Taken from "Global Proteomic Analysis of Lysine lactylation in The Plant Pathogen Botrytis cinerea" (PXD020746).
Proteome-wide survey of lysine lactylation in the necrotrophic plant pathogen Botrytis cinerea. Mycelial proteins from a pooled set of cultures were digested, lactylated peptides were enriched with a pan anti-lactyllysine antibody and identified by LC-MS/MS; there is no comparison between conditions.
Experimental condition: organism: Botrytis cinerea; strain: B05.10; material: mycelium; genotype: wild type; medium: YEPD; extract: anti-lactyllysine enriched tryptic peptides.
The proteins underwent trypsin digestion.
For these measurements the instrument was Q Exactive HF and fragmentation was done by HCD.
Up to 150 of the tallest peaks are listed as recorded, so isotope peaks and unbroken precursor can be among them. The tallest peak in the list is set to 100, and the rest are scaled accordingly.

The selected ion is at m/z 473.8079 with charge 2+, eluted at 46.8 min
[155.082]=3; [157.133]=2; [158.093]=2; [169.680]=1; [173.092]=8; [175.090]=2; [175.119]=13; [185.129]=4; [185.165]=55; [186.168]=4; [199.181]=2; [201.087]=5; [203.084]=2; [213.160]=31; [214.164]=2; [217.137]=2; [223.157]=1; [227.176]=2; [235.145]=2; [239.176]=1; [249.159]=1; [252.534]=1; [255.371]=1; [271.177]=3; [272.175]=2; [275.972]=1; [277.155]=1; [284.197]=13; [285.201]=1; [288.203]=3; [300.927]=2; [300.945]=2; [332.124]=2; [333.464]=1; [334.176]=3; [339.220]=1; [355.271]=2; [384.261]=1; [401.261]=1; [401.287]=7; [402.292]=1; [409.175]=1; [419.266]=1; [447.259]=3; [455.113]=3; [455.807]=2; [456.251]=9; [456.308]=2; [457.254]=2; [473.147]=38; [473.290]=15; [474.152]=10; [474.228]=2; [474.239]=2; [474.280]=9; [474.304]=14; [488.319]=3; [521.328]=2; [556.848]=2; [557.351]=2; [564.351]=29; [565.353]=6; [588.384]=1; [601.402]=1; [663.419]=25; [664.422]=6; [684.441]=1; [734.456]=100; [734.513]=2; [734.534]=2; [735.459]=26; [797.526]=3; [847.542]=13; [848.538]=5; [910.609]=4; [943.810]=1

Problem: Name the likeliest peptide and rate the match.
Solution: VLAVYLIR
Chance of being right: 0.99

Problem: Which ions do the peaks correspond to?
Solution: 157.133 -> int(LA-CO), 158.093 -> y1-NH3+, 175.119 -> y1+, 185.129 -> int(LA), 185.165 -> a2+, 186.168 -> a2+ isotope, 199.181 -> int(LI-CO), 213.160 -> b2+, 214.164 -> b2+ isotope, 227.176 -> int(LI), 249.159 -> int(YL-CO), 271.177 -> y2-NH3+, 277.155 -> int(YL), 284.197 -> b3+, 285.201 -> b3+ isotope, 288.203 -> y2+, 334.176 -> int(AVY), 384.261 -> y3-NH3+, 401.287 -> y3+, 402.292 -> y3+ isotope, 447.259 -> int(LAVY), 564.351 -> y4+, 565.353 -> y4+ isotope, 663.419 -> y5+, 664.422 -> y5+ isotope, 734.456 -> y6+, 735.459 -> y6+ isotope, 847.542 -> y7+, 848.538 -> y7+ isotope

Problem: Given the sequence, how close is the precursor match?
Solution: The calculated m/z equals 473.8078; accordingly, the error equals +0.1 ppm.

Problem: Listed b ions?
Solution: b2 and b3.

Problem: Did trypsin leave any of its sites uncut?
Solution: Zero missed sites.

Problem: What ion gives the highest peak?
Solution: The peak at m/z 734.456 is assigned to y6+, which represents the last 6 residues (AVYLIR), charge 1+.